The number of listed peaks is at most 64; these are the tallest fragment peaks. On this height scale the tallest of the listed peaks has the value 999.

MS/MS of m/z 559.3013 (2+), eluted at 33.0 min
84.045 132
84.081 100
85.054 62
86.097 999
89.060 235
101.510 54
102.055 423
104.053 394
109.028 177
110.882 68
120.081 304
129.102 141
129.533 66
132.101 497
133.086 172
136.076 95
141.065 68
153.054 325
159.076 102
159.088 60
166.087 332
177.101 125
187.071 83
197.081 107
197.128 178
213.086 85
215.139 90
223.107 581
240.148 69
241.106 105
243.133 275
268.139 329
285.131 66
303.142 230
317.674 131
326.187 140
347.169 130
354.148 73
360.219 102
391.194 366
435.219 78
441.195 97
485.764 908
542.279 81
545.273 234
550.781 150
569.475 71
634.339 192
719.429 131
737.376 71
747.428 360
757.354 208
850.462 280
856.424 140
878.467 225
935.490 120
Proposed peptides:
1) (pyro)-QRINRIMGF - almost certain
Mods: cyclisation to pyroglutamate on the N-terminus
Formula: C49H80N16O12S
Calculated monoisotopic mass: 1116.5862 Da
Precursor error: +1.6 ppm
Explained intensity: 43%
Backbone bonds with an ion: 6 of 8
Source protein: Guided entry of tail-anchored proteins factor CAMLG (CAMLG, P49069)
Residues: 42-50
Taxon: Homo sapiens
Order not shown by the fragments: Q1-R2, N4-R5
Fragment ions: y1 166.09 | y2 223.11 | y3 354.15 | y6 737.38 | y7 850.46 | b2 268.14 | b5(2+) 326.19 | b5-NH3 634.34 | b5-NH3(2+) 317.67 | b6-NH3 747.43 | b7-NH3 878.47 | b8-NH3 935.49 | a1 84.05 | a2 240.15 | precursor-NH3(2+) 550.78 | imm(L/I) 86.10 | imm(M) 104.05 | imm(F) 120.08

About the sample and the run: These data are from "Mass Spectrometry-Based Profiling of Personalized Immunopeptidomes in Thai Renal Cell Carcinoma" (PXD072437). This one is from Homo sapiens. Sample conditions: material: kidney tumour tissue; clinical group: renal cell carcinoma; extract: HLA class I immunopeptides (W6/32 immunoprecipitation); fraction: 4. Protease: none. Recorded on Q Exactive HF.